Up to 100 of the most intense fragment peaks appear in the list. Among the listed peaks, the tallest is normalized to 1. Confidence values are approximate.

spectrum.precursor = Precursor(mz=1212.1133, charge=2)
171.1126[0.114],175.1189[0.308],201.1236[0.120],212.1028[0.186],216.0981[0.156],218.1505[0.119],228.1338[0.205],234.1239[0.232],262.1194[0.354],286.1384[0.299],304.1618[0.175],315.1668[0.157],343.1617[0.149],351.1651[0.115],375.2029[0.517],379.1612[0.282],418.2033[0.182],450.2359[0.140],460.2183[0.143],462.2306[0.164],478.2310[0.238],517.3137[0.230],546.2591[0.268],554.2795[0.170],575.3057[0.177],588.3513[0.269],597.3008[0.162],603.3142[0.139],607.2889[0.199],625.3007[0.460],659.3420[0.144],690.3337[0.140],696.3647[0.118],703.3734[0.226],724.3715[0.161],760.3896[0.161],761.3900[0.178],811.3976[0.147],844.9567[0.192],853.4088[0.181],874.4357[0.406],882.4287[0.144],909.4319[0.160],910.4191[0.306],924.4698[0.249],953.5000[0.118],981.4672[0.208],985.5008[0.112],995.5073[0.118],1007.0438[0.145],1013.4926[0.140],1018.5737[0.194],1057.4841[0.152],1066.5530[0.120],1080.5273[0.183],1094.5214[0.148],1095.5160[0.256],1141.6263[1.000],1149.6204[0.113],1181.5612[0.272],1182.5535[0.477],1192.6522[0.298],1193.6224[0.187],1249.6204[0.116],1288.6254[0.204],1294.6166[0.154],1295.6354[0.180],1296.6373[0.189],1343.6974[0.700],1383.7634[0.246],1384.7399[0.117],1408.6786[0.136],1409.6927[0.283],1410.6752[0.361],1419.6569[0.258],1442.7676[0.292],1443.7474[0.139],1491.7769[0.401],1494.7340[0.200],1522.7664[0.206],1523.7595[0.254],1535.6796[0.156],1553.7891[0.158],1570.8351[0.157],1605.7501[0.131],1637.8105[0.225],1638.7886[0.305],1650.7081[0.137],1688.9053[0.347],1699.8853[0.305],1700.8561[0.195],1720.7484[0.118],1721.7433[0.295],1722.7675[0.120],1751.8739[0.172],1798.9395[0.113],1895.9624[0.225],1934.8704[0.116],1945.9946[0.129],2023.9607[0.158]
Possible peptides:
#1 SGAYVFVEQVMAPELVDAWIAK (fairly confident)
PTMs: none
Calculated mass: 2422.2243 Da
Matched intensity: 32%
Bond coverage: 13 of 21
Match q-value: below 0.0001
Order not shown by the fragments: S1-A3, M11-A12, P13-V16, W19-I20, A21-K22
Fragment annotation: 218.1505 y2, 517.3137 y4, 588.3513 y5, 703.3734 y6, 1141.6263 y10, 1343.6974 y12, 1442.7676 y13, 1570.8351 y14, 1699.8853 y15, 1798.9395 y16, 1945.9946 y17, 216.0981 b3, 379.1612 b4, 478.2310 b5, 625.3007 b6, 724.3715 b7, 853.4088 b8, 981.4672 b9, 1080.5273 b10, 201.1236 y2-17, 1553.7891 y14-17, 460.2183 b5-18, 607.2889 b6-18, 351.1651 a4, 450.2359 a5, 597.3008 a6, 286.1384 internal VDA, 554.2795 internal PELVD

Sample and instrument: Sampled organism(s): Maribacter sp. MAR_2009_72. Experimental condition: strain: MAR_2009_72 (DSM 29384); material: cells; medium: HaHa_100V with 0.3 g/L casamino acids; treatment: galactose; dose: 2 g/L; time: harvest at OD600 0.25. Enzymatic digestion was performed using trypsin. Instrument = Q Exactive HF; fragmentation = HCD.